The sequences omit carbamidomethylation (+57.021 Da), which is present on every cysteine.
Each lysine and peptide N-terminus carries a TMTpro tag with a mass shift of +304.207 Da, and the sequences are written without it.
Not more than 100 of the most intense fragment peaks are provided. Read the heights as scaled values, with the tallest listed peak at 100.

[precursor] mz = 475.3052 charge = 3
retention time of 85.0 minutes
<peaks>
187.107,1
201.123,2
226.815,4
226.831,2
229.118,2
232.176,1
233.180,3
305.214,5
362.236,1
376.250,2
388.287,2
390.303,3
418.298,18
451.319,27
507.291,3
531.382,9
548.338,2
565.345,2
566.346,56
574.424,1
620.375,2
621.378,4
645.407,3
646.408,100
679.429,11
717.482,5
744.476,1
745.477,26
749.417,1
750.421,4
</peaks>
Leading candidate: LLDVLDK
Chance of being right: 99%
Mods: only the fixed ones
Chemical formula: C53[13C]14H116N10[15N]4O18
Calculated mass: 1422.8943 Da
Explained intensity: 87%
Cleavages seen: 6 of 6
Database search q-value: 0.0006
Precursor neutral mass: 1422.894 Da
Order not fixed by the main ion series: none
Fragment matches: 201.12 -> internal LD-CO; 229.12 -> internal LD; 305.21 -> whole tag; 390.30 -> a1+; 418.30 -> b1+; 451.32 -> y1+; 531.38 -> b2+; 548.34 -> y2-H2O+; 566.35 -> y2+; 646.41 -> b3+; 679.43 -> y3+; 717.48 -> a4+; 745.48 -> b4+

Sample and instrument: The proteins had been digested by trypsin. Analysis was carried out on Orbitrap Fusion Lumos.